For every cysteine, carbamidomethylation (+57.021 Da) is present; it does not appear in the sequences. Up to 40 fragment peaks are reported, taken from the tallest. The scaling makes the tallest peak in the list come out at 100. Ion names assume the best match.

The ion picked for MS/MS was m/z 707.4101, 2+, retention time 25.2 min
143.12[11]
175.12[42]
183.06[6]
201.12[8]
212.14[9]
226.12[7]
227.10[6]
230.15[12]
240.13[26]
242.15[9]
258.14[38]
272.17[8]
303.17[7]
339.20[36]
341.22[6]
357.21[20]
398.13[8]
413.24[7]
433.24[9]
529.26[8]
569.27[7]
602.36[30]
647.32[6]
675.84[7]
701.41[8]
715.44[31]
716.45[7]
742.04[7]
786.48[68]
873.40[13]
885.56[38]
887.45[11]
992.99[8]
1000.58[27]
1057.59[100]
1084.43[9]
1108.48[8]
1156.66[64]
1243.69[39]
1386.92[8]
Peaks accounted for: 175.12 [y1 +R]; 602.36 [y5]; 715.44 [y6 +L]; 786.48 [y7 +A]; 885.56 [y8 +V]; 1000.58 [y9 +D]; 1057.59 [y10 +G]; 1156.66 [y11 +V]; 1243.69 [y12 +S]; 258.14 [b2 +(ac)-KS]; 357.21 [b3 +V]; 529.26 [b5 +GD]; 240.13 [b2-H2O]; 339.20 [b3-H2O]; 143.12 [a1]; 230.15 [a2]; 201.12 [int. LS]; 242.15 [int. QI]; 341.22 [int. QIV]
Top candidate: (ac)-KSVGDVALSQIVR
Match probability: 98%
Runners-up: none close
PTMs: acetylation on the N-terminus; Calculated monoisotopic mass: 1412.7987 Da; Precursor mass error: +4.9 ppm; Share of listed intensity explained: 79%; Source protein: Activating signal cointegrator 1 complex subunit 3 (ASCC3, Q8N3C0); Position in protein: 594-606; Observed mass: 1412.806 Da

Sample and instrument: Taxon: Homo sapiens. Protease for the digest: trypsin. Precursors were fragmented using HCD.